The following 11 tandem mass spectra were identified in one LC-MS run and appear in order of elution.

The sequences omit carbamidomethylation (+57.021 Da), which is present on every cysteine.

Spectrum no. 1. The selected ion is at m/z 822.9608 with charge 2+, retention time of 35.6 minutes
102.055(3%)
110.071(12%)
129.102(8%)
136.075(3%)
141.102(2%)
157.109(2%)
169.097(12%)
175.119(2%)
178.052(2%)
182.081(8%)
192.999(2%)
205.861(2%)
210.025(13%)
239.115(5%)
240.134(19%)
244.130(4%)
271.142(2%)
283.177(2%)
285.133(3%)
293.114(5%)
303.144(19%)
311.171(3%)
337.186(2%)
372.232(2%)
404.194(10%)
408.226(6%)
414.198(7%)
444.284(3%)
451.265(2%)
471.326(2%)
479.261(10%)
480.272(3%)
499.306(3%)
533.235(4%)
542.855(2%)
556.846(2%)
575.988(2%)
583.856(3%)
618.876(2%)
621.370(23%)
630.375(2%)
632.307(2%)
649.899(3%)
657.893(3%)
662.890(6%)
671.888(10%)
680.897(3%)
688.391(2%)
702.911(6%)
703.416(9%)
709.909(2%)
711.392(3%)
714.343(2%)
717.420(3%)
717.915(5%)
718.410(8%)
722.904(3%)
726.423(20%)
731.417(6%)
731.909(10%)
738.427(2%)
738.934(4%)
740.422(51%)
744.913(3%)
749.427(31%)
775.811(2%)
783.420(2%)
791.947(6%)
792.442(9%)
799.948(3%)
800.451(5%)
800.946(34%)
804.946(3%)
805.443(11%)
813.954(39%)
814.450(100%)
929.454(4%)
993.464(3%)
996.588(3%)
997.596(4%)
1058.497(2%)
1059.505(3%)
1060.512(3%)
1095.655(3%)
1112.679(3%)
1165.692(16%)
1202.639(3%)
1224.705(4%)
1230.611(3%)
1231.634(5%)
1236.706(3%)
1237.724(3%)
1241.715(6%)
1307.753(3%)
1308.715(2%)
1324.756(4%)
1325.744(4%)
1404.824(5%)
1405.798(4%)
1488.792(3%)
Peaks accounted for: 303.144: y2 +HF, 404.194: y3 +T, 533.235: y4 +E, 632.307: y5 +V, 1488.792: y13, 744.913: y13++, 1112.679: b10, 556.846: b10++, 1241.715: b11 +E, 621.370: b11++, 671.888: b12++ +T, 740.422: b13++ +H, 285.133: y2-H2O, 996.588: b9-NH3, 1095.655: b10-NH3, 1224.705: b11-NH3, 1324.756: b12-H2O, 1325.744: b12-NH3, 662.890: b12-H2O++, 731.417: b13-H2O++, 731.909: b13-NH3++, 813.954: parent-H2O++, 814.450: parent-NH3++, 239.115: int(TH), 102.055: Imm-E, 110.071: Imm-H
Candidate sequences: {"RTRVKTTGIVETHF": 0.90}
Precursor mass error: -2.2 ppm
Share of listed intensity explained: 46%
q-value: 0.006
Neutral mass: 1643.907 Da

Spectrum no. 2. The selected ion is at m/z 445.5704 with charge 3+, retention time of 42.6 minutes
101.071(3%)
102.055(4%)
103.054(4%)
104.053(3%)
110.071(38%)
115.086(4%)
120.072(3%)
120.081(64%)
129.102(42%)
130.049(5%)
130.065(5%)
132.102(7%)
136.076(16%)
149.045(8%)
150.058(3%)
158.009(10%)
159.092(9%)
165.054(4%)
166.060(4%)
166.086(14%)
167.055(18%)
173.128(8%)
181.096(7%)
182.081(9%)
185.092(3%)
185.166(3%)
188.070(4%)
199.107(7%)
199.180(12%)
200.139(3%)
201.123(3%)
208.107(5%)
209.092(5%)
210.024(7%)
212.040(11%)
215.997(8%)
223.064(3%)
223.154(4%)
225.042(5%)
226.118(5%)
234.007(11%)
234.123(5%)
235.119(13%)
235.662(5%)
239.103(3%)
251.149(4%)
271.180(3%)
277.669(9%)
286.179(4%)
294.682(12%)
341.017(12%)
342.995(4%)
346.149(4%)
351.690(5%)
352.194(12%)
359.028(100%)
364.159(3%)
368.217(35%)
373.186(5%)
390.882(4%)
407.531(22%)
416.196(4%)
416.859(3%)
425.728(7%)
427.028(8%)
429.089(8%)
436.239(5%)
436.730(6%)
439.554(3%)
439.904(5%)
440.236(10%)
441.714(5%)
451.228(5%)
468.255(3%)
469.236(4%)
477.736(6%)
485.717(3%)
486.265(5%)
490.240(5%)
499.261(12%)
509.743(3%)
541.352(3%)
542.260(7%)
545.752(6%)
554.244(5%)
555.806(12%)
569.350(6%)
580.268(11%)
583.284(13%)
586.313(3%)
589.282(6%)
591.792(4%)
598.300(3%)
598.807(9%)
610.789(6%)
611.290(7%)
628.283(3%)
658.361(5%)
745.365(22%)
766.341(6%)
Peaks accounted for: 166.086: y1 +F, 451.228: y3 +ER, 226.118: y3++, 580.268: y4 +E, 766.341: y5 +W, 490.240: y8++ +AAA, 569.350: b6, 541.352: a6, 102.055: Imm-E, 120.081: Imm-F, 159.092: Imm-W
Candidate sequences: {"RKAAAAWEERF": 0.90}
Precursor mass error: +0.2 ppm
Share of listed intensity explained: 15%
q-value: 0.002
Protein's organism: Homo sapiens
Neutral mass: 1333.689 Da

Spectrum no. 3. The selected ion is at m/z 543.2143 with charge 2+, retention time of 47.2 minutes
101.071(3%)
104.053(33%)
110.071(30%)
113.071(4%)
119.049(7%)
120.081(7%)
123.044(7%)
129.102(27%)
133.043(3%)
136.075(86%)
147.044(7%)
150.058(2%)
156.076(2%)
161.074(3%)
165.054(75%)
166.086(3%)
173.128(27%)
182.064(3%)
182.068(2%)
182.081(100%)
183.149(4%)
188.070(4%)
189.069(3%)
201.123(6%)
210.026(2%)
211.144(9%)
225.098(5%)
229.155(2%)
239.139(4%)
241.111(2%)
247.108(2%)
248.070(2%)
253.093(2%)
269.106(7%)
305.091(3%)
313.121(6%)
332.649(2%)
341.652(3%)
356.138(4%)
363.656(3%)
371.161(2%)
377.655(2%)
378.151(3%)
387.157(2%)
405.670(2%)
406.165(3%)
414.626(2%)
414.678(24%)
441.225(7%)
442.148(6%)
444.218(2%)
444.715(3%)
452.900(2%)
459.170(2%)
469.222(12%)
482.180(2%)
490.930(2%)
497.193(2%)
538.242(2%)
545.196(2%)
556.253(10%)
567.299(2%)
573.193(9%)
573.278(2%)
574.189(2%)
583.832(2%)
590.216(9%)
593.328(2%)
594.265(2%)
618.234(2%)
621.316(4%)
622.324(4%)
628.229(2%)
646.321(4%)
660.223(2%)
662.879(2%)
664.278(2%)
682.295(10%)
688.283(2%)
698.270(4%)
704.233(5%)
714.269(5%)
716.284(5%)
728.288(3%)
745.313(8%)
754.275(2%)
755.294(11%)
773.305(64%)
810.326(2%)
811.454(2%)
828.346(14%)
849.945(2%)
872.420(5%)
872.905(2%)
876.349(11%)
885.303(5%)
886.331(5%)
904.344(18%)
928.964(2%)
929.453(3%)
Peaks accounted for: 182.081: y1 +Y, 313.121: y2 +M, 885.303: y7, 201.123: b2 +SL, 469.222: b4 +MH, 556.253: b5 +S, 716.284: b6 +C, 773.305: b7 +G, 387.157: b7++, 904.344: b8 +M, 538.242: b5-H2O, 698.270: b6-H2O, 755.294: b7-H2O, 378.151: b7-H2O++, 886.331: b8-H2O, 173.128: a2, 441.225: a4, 745.313: a7, 876.349: a8, 161.074: int(GM-CO), 189.069: int(GM), 225.098: int(HS), 241.111: int(MH-CO), 248.070: int(SC), 269.106: int(MH), 305.091: int(SCG), 356.138: int(MHS), 442.148: int(HSCG), 104.053: Imm-M, 110.071: Imm-H, 133.043: Imm-C(cam), 136.075: Imm-Y
Candidate sequences: {"SLMHSCGMY": 0.99}
Precursor mass error: +0.0 ppm
Share of listed intensity explained: 59%
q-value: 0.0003
Neutral mass: 1084.414 Da

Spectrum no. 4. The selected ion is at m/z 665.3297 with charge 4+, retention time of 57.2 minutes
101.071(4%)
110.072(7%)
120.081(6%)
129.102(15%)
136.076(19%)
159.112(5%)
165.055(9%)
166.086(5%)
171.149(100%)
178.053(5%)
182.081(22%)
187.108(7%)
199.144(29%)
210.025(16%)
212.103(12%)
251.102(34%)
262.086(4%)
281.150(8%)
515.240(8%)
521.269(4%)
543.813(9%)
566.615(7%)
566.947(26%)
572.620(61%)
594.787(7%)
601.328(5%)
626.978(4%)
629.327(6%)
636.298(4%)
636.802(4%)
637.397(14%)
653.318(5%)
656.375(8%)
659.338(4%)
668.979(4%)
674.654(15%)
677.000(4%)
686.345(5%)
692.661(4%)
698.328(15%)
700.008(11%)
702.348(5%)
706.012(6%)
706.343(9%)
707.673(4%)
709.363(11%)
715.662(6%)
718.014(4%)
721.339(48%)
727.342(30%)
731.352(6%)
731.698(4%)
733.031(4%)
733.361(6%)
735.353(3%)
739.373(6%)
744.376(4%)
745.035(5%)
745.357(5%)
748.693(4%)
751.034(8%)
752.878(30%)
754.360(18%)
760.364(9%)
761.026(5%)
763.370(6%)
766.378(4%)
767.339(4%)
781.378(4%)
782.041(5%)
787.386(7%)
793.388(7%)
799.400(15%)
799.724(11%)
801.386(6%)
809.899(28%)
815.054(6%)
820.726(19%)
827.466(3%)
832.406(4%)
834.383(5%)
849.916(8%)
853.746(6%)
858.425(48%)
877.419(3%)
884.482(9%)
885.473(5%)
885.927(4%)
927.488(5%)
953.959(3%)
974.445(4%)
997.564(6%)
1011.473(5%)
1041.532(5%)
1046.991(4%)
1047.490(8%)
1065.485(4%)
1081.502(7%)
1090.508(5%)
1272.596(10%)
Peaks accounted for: 182.081: y1 +Y, 281.150: y2 +V, 1272.596: y11, 636.802: y11++, 767.339: y13++ +NM(ox), 820.726: y21+++, 853.746: y22+++ +V, 199.144: b2 +VV, 827.466: b7, 884.482: b8 +G, 997.564: b9 +I, 799.400: b14++, 793.388: b21+++, 171.149: a2, 101.071: Imm-Q, 110.072: Imm-H, 136.076: Imm-Y
Candidate sequences: {"VVTERIEGIQNM(ox)PNVRDHDASVY": 0.99}
Precursor mass error: +1.1 ppm
Share of listed intensity explained: 26%
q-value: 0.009
Protein's organism: Homo sapiens
Neutral mass: 2657.290 Da

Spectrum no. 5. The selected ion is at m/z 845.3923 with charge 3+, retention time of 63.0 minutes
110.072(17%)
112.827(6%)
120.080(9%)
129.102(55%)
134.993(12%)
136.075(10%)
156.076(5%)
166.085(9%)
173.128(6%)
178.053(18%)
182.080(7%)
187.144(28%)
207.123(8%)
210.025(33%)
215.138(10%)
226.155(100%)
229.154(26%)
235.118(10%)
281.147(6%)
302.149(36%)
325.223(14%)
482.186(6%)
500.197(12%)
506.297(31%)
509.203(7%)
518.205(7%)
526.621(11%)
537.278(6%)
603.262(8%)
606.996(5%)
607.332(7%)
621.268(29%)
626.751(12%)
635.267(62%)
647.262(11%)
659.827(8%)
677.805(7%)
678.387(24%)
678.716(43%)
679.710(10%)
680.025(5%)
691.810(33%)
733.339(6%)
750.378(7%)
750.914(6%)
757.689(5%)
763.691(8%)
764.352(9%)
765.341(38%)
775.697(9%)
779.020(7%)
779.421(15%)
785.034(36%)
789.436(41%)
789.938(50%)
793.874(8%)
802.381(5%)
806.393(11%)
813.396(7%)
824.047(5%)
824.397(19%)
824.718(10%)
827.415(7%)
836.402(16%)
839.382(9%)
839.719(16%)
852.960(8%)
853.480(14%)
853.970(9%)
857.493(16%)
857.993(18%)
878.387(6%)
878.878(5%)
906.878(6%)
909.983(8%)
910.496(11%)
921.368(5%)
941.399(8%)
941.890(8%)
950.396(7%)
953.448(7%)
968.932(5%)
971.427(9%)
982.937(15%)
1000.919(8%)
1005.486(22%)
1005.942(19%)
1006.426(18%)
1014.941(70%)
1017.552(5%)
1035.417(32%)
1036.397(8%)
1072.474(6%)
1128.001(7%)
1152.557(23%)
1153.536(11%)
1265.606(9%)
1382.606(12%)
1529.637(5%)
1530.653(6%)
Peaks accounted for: 182.080: y1 +Y, 281.147: y2 +V, 506.297: y4 +PK, 1005.486: y9, 1152.557: y10 +F, 750.378: y13++ +PHI, 921.368: b9, 1035.417: b10 +N, 518.205: b10++, 635.267: b12++ +PH, 1382.606: b13 +I, 691.810: b13++, 765.341: b14++ +F, 878.387: b16++ +PE, 1014.941: b19++ +GSE, 509.203: b10-H2O++, 626.751: b12-NH3++, 941.399: b18-H2O++, 941.890: b18-NH3++, 1005.942: b19-H2O++, 1006.426: b19-NH3++, 839.382: parent-H2O+++, 839.719: parent-NH3+++, 325.223: int(PKV), 500.197: int(PEGSE), 110.072: Imm-H, 120.080: Imm-F, 136.075: Imm-Y
Candidate sequences: {"M(ox)DRGEGGTTNPHIFPEGSEPKVY": 0.90}
Precursor mass error: +0.3 ppm
Share of listed intensity explained: 34%
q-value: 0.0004
Protein's organism: Homo sapiens
Neutral mass: 2533.155 Da

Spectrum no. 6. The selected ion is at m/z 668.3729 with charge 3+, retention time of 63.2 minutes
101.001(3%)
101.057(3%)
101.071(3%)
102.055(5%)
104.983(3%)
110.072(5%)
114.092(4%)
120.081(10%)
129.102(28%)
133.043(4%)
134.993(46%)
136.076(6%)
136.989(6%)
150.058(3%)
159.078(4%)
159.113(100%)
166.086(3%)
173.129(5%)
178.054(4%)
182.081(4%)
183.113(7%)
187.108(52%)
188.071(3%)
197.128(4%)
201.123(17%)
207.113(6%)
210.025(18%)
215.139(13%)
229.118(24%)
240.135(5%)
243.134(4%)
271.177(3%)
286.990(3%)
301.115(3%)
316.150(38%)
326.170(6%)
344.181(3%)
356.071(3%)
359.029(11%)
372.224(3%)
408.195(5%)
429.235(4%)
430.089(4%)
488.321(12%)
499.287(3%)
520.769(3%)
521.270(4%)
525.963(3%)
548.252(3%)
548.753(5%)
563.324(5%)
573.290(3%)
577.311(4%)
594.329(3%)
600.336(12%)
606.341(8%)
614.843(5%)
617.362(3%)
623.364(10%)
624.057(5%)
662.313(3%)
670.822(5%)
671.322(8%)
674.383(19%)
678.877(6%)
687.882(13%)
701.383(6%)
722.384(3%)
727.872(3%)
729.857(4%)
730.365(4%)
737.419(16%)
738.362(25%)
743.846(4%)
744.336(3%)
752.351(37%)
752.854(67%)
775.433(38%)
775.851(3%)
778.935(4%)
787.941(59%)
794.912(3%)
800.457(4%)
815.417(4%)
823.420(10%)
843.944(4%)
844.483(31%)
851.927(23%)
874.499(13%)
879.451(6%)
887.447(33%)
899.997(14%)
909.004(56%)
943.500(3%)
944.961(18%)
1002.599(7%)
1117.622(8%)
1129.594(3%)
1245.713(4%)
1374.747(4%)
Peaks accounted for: 488.321: y4, 617.362: y5 +E, 674.383: y6 +G, 775.433: y7 +T, 874.499: y8 +V, 1002.599: y9 +K, 1117.622: y10 +D, 1245.713: y11 +K, 623.364: y11++, 1374.747: y12 +E, 687.882: y12++, 737.419: y13++ +V, 787.941: y14++ +T, 844.483: y15++ +I, 563.324: y15+++, 909.004: y16++ +E, 606.341: y16+++, 187.108: b2 +SV, 316.150: b3 +E, 429.235: b4 +I, 614.843: b11++, 114.092: y1-H2O, 600.336: y5-NH3, 678.877: y12-H2O++, 778.935: y14-H2O++, 899.997: y16-H2O++, 159.113: a2, 159.078: int(TG), 173.129: int(TV-CO), 183.113: int(TV-H2O), 197.128: int(IT-H2O), 201.123: int(TV), 215.139: int(IT), 229.118: int(VE), 243.134: int(EI), 326.170: int(EIT-H2O), 344.181: int(EIT), 372.224: int(KDK), 102.055: Imm-E
Candidate sequences: {"SVEITVEKDKVTGETRVL": 0.99}
Precursor mass error: +1.1 ppm
Share of listed intensity explained: 55%
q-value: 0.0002
Protein's organism: Homo sapiens
Neutral mass: 2002.097 Da

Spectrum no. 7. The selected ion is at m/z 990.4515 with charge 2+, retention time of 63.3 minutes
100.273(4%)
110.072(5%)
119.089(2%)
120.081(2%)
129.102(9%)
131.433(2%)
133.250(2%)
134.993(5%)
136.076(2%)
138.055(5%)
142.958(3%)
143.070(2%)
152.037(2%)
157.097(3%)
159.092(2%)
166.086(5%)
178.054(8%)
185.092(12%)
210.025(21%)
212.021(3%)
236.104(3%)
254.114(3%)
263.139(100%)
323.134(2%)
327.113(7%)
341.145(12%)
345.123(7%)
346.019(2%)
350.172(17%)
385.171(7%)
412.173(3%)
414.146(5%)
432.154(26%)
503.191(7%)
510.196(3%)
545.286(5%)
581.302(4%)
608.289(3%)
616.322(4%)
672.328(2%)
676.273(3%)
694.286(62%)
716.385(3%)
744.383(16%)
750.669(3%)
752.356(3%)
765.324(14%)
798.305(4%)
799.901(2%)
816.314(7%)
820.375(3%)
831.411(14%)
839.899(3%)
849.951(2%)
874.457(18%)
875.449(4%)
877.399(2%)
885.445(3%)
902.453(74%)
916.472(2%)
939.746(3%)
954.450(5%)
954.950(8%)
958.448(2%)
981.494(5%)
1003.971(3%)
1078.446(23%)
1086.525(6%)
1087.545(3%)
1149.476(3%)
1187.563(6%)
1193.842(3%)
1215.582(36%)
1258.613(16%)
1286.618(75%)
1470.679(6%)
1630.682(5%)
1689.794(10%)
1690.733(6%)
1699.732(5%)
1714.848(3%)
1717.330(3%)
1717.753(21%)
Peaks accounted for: 166.086: y1 +F, 263.139: y2 +P, 350.172: y3 +S, 510.196: y4 +C, 694.286: y6 +PS, 765.324: y7 +A, 1078.446: y10 +PSE, 1149.476: y11 +A, 545.286: b5, 616.322: b6 +A, 744.383: b7 +Q, 831.411: b8 +S, 902.453: b9 +A, 1086.525: b11 +PS, 1215.582: b12 +E, 608.289: b12++, 1286.618: b13 +A, 1470.679: b15 +PS, 1717.753: b17 +CS, 676.273: y6-H2O, 981.494: b10-H2O, 1699.732: b17-H2O, 716.385: a7, 874.457: a9, 1258.613: a13, 157.097: int(PS-CO), 185.092: int(PS), 327.113: int(PSC-H2O), 345.123: int(PSC), 385.171: int(APSE), 432.154: int(PSCS), 120.081: Imm-F
Candidate sequences: {"RVASMAQSAPSEAPSCSPF": 0.99}
Precursor mass error: +0.4 ppm
Share of listed intensity explained: 73%
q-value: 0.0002
Protein's organism: Homo sapiens
Neutral mass: 1978.888 Da

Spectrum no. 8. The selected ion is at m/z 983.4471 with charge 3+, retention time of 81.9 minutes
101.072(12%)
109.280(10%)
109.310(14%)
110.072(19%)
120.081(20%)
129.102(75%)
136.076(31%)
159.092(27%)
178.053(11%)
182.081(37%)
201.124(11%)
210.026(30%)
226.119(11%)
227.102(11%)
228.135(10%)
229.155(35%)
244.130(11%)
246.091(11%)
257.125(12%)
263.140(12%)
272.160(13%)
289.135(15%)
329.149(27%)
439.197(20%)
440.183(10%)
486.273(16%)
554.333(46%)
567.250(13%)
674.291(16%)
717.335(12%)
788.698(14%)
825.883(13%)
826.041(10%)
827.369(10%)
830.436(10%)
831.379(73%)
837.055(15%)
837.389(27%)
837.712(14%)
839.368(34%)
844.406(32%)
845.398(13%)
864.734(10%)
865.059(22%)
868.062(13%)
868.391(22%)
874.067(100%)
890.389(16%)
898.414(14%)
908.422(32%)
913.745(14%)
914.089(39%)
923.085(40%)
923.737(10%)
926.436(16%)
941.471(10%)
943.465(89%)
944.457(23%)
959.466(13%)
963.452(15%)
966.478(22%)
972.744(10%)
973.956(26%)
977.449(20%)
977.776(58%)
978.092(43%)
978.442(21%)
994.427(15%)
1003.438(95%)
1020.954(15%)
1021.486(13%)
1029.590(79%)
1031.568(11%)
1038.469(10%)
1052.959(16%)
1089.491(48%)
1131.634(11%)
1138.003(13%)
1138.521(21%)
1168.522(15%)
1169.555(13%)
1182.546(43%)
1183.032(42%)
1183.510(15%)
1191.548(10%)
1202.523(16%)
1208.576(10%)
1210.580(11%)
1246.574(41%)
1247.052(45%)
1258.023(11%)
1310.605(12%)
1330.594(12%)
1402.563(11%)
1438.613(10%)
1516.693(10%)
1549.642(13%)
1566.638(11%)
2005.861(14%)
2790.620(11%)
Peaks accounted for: 182.081: y1 +Y, 329.149: y2 +F, 908.422: y6, 1566.638: y11, 890.389: y14++ +GGV, 2005.861: y16 +PE, 1003.438: y16++, 1052.959: y17++ +V, 1138.003: y19++ +GL, 1202.523: y20++ +E, 1330.594: y22++ +QQ, 289.135: b2 +KC, 674.291: b5 +QQE, 844.406: b7 +GL, 943.465: b8 +V, 1169.555: b10 +PE, 963.452: b17++, 1020.954: b18++ +D, 1089.491: b19++ +H, 1182.546: b20++ +W, 1246.574: b21++ +Q, 1310.605: b22++ +Q, 439.197: y3-H2O, 440.183: y3-NH3, 1549.642: y11-NH3, 994.427: y16-H2O++, 827.369: b7-NH3, 926.436: b8-NH3, 1208.576: b11-H2O, 977.449: parent-H2O+++, 977.776: parent-NH3+++, 101.072: Imm-Q, 110.072: Imm-H, 120.081: Imm-F, 136.076: Imm-Y, 159.092: Imm-W
Candidate sequences: {"KCQQEGLVPEGGVEEERDHWQQFY": 0.99}
Precursor mass error: -0.0 ppm
Share of listed intensity explained: 40%
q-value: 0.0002
Protein's organism: Homo sapiens
Neutral mass: 2947.319 Da

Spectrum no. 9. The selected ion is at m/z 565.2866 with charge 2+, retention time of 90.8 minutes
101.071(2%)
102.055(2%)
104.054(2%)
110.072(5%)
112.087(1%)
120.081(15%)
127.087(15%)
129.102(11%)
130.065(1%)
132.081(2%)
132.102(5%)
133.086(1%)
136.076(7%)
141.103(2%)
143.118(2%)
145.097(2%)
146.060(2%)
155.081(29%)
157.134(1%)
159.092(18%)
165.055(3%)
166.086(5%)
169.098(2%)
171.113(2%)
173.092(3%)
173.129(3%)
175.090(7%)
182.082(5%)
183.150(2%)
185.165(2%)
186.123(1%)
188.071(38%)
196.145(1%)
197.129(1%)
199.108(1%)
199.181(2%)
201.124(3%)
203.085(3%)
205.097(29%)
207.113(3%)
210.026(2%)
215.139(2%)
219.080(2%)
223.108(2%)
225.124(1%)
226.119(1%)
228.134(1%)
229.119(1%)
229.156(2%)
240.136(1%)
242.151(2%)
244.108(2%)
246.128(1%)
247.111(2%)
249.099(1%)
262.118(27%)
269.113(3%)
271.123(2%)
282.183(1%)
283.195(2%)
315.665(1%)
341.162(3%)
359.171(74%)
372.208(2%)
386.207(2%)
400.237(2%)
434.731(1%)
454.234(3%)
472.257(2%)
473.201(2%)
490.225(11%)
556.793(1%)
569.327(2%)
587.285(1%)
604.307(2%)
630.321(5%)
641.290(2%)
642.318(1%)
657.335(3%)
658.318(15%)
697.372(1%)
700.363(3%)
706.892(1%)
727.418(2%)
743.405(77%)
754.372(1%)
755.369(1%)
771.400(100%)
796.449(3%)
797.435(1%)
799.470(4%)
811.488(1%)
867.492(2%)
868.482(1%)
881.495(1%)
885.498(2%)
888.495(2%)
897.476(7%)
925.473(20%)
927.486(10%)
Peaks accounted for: 205.097: y1 +W, 262.118: y2 +G, 359.171: y3 +P, 472.257: y4 +L, 796.449: y7 +RPA, 927.486: y8 +M, 203.085: b2 +AM, 490.225: b4 +MR, 587.285: b5 +P, 658.318: b6 +A, 771.400: b7 +L, 386.207: b7++, 434.731: b8++ +P, 925.473: b9 +G, 244.108: y2-H2O, 341.162: y3-H2O, 473.201: b4-NH3, 641.290: b6-NH3, 754.372: b7-NH3, 454.234: b9-H2O++, 175.090: a2, 630.321: a6, 743.405: a7, 897.476: a9, 127.087: int(PG-CO), 141.103: int(PA-CO), 155.081: int(PG), 169.098: int(PA), 282.183: int(PAL), 104.054: Imm-M, 112.087: Imm-R-NH3, 159.092: Imm-W
Candidate sequences: {"AMMRPALPGW": 0.99}
Precursor mass error: +1.2 ppm
Share of listed intensity explained: 70%
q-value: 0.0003
Protein's organism: Homo sapiens
Neutral mass: 1128.559 Da

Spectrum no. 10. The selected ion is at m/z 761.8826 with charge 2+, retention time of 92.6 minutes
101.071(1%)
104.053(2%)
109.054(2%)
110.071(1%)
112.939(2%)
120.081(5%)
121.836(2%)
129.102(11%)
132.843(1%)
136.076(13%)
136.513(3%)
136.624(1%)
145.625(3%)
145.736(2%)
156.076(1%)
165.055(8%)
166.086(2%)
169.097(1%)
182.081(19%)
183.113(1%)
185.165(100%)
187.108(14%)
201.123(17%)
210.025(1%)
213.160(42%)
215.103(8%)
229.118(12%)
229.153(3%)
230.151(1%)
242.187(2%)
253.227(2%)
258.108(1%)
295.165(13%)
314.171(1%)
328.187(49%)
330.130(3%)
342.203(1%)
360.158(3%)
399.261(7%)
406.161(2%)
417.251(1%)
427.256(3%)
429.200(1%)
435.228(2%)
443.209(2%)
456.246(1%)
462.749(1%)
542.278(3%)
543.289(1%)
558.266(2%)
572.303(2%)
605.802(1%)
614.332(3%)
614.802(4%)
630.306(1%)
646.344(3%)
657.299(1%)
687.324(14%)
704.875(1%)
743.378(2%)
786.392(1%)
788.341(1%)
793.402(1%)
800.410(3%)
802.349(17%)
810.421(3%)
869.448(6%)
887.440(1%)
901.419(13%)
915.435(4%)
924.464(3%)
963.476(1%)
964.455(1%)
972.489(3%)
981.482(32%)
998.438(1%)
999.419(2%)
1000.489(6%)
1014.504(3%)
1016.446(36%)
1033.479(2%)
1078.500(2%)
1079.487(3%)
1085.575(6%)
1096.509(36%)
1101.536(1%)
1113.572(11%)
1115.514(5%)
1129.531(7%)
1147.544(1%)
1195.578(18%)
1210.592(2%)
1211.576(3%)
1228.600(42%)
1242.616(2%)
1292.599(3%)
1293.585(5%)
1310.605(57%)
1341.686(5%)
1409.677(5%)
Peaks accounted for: 182.081: y1 +Y, 295.165: y2 +L, 810.421: y6, 924.464: y7 +N, 981.482: y8 +G, 1096.509: y9 +D, 1195.578: y10 +V, 1310.605: y11 +D, 1409.677: y12 +V, 213.160: b2 +LV, 328.187: b3 +D, 427.256: b4 +V, 542.278: b5 +D, 869.448: b8 +GNR, 435.228: b8++, 1000.489: b9 +M, 1113.572: b10 +L, 1228.600: b11 +D, 614.802: b11++, 1341.686: b12 +L, 963.476: y8-H2O, 964.455: y8-NH3, 1078.500: y9-H2O, 1079.487: y9-NH3, 1292.599: y11-H2O, 1293.585: y11-NH3, 1210.592: b11-H2O, 1211.576: b11-NH3, 605.802: b11-H2O++, 185.165: a2, 399.261: a4, 972.489: a9, 1085.575: a10, 187.108: int(VD-CO), 201.123: int(LD-CO), 215.103: int(VD), 229.118: int(LD), 314.171: int(VDV), 330.130: int(DVD), 342.203: int(LDL), 360.158: int(MLD), 429.200: int(VDVD), 104.053: Imm-M, 136.076: Imm-Y
Candidate sequences: {"LVDVDGNRMLDLY": 0.99}
Precursor mass error: +0.6 ppm
Share of listed intensity explained: 74%
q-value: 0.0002
Protein's organism: Homo sapiens
Neutral mass: 1521.751 Da

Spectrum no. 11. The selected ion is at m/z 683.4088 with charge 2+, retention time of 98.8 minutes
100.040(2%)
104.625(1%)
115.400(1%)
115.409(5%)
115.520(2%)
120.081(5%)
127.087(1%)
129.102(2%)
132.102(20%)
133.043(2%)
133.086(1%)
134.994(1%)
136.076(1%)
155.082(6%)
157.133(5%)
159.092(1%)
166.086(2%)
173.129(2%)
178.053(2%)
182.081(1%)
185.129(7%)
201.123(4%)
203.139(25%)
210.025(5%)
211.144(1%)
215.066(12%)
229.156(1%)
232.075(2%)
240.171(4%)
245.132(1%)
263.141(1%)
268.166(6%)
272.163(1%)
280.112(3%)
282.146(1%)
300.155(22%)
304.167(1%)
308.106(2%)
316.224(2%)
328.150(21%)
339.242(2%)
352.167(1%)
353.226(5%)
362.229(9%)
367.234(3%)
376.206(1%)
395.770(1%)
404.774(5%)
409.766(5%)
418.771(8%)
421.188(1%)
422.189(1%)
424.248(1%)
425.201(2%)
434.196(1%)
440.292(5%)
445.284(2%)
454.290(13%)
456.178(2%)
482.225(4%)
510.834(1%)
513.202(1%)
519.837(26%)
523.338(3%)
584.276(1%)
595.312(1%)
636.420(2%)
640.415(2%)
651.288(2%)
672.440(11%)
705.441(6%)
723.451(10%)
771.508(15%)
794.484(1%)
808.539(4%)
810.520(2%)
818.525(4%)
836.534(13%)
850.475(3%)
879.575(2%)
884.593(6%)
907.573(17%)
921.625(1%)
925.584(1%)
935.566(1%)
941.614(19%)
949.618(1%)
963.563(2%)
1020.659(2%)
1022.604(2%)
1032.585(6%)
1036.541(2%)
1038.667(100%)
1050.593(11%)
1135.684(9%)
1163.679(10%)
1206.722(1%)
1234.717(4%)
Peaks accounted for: 132.102: y1 +L, 203.139: y2 +A, 316.224: y3 +I, 672.440: y6 +RLS, 771.508: y7 +V, 884.593: y8 +L, 941.614: y9 +G, 1038.667: y10 +P, 519.837: y10++, 100.040: b1 +(ac)-G, 215.066: b2 +D, 328.150: b3 +L, 425.201: b4 +P, 482.225: b5 +G, 595.312: b6 +L, 850.475: b8 +VR, 963.563: b9 +L, 1050.593: b10 +S, 1163.679: b11 +I, 1234.717: b12 +A, 185.129: y2-H2O, 1020.659: y10-H2O, 510.834: y10-H2O++, 1032.585: b10-H2O, 300.155: a3, 935.566: a9, 1022.604: a10, 1135.684: a11, 1206.722: a12, 127.087: int(PG-CO), 155.082: int(PG), 173.129: int(LS-CO), 201.123: int(LS), 211.144: int(LP), 268.166: int(LPG), 272.163: int(SIA), 367.234: int(PGLV), 523.338: int(PGLVR), 636.420: int(PGLVRL)
Candidate sequences: {"(ac)-GDLPGLVRLSIAL": 0.99}
Precursor mass error: +0.2 ppm
Share of listed intensity explained: 66%
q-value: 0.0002
Protein's organism: Homo sapiens
Neutral mass: 1364.803 Da

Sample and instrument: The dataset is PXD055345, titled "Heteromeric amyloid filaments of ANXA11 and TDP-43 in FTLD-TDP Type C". Sample source (organism): Homo sapiens. Sample details: material: prefrontal cortex, sarkosyl-insoluble filament extract; clinical group: FTLD-TDP type C; extract: sarkosyl-insoluble, chymotrypsin digest; fraction: 3. The protease used was chymotrypsin. Mass spectrometer Q Exactive Plus, fragmentation HCD.